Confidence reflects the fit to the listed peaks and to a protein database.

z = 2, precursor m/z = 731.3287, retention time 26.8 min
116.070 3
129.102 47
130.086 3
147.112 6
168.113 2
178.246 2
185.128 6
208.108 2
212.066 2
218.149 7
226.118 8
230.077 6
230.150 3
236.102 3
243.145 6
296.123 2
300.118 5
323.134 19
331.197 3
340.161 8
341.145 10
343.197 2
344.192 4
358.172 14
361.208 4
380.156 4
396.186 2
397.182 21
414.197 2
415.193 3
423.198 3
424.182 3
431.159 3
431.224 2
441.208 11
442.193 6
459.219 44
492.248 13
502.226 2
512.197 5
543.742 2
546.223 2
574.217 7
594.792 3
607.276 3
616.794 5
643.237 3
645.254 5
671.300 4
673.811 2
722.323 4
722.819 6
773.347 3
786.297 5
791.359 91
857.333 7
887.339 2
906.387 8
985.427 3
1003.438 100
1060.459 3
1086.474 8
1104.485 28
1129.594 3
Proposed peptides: {"DNKTPDPSDME[Methyl]AK": "90%"}
Mods: methylation on E11; Intensity explained: 82%; Bonds covered: 11 of 12; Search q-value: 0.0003; Precursor neutral mass: 1460.643 Da; Order not shown by the fragments: P7-S8
Identified fragments: 129.102 is y1-H2O, 130.086 is y1-NH3, 147.112 is y1, 212.066 is b2-H2O, 218.149 is y2, 230.077 is b2, 230.150 is int(KT), 243.145 is int(NK), 300.118 is int(DPS), 340.161 is b3-H2O, 341.145 is b3-NH3, 343.197 is y3-H2O, 344.192 is int(NKT), 358.172 is b3, 361.208 is y3, 396.186 is y7++, 431.159 is int(PSDM), 431.224 is a4, 441.208 is b4-H2O, 442.193 is b4-NH3, 459.219 is b4, 492.248 is y4, 502.226 is y9++, 512.197 is int(PDPSD), 543.742 is y10-H2O++, 574.217 is int(PSDME[Methyl]), 607.276 is y5, 616.794 is y11++, 643.237 is int(PDPSDM), 645.254 is int(PSDME[Methyl]A), 671.300 is b6, 673.811 is y12++, 722.323 is prec-H2O++, 722.819 is prec-NH3++, 773.347 is y7-H2O, 791.359 is y7, 906.387 is y8, 985.427 is y9-H2O, 1003.438 is y9, 1086.474 is y10-H2O, 1104.485 is y10

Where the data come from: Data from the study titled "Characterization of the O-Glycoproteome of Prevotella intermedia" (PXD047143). Species of origin: Prevotella intermedia ATCC 25611 = DSM 20706. Sample conditions: strain: ATCC 25611. The protease here was trypsin. The data come from Orbitrap Fusion Lumos.